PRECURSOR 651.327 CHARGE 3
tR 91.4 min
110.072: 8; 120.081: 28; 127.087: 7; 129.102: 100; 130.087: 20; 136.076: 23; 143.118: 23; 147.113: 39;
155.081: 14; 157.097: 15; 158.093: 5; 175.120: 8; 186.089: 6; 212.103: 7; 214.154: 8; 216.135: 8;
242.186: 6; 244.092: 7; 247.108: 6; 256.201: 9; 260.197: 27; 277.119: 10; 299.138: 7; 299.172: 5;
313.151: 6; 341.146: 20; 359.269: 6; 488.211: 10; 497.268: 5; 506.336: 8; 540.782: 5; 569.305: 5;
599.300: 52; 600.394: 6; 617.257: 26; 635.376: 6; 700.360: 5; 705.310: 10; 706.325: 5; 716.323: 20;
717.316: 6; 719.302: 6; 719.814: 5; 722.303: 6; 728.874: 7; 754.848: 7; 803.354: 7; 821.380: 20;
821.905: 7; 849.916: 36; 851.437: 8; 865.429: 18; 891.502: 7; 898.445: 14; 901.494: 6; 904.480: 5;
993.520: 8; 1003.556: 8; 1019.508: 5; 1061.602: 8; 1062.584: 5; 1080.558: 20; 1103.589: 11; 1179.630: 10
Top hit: GVPGGEFEVSKDDEFVIK
Assignment confidence: 99%
Competing matches: -
Modified residues: none
Calculated monoisotopic mass: 1950.9575 Da
Matched intensity: 64%
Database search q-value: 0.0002
Precursor neutral mass: 1950.959 Da
Order taken from the database: G1-V2, G4-E8
Annotated peaks:
- immonium F, 120.081
- PG-CO internal, 127.087
- a2, 129.102
- y1-NH3, 130.087
- y1, 147.113
- PG internal, 155.081
- b2, 157.097
- PGG internal, 212.103
- SK internal, 216.135
- y2-H2O, 242.186
- GGE internal, 244.092
- y2, 260.197
- EF internal, 277.119
- PGGE internal, 341.146
- y3, 359.269
- PGGEF internal, 488.211
- y8²⁺, 497.268
- y4, 506.336
- y9²⁺, 540.782
- y16³⁺, 599.300
- PGGEFE internal, 617.257
- y5, 635.376
- y15²⁺, 849.916
- y7, 865.429
- y16²⁺, 898.445
- y8, 993.520
- y9, 1080.558
- y10, 1179.630

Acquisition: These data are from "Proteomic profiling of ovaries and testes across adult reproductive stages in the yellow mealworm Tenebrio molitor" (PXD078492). The biological source of the sample is Tenebrio molitor. Sample details: material: ovary; time: 1 days post-eclosion. For digestion, trypsin was used. Recorded with HCD fragmentation (instrument: Q Exactive HF).